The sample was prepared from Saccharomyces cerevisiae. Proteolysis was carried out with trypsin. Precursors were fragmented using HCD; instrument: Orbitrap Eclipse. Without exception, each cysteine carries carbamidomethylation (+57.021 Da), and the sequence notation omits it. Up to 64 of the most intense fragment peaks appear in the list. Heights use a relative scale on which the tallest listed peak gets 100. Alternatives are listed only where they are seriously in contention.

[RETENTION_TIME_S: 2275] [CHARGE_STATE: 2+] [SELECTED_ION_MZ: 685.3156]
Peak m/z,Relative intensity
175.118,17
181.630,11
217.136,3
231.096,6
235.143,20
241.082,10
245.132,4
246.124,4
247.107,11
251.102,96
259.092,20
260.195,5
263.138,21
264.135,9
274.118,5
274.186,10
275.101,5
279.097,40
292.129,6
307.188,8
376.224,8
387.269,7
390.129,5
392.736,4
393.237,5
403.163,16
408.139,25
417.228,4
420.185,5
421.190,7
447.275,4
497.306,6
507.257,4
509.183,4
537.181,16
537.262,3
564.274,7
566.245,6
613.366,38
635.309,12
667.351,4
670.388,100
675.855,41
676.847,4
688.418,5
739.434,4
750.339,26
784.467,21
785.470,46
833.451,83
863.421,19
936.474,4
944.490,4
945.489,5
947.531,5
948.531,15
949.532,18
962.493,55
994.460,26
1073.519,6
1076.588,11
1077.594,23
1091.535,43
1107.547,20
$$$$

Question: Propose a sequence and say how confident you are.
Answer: DYEEYGPEIVR, almost certain, 99%

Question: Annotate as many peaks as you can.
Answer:
175.118,y1
231.096,int. EE-CO
241.082,int. EE-H2O
251.102,a2
259.092,int. EE
274.186,y2
279.097,b2
307.188,y5++
387.269,y3
390.129,b3-H2O
408.139,b3
417.228,y7++
537.181,b4
537.262,y9-H2O++
613.366,y5
670.388,y6
833.451,y7
944.490,y8-H2O
962.493,y8
1073.519,y9-H2O
1091.535,y9
Further peaks fit a co-eluting peptide: YVIMIDAGSTGSR (2+), giving b2 263.138, b3 376.224, y6 564.274, y7 635.309, y8 750.339, y9 863.421, y10 994.460, y11 1107.547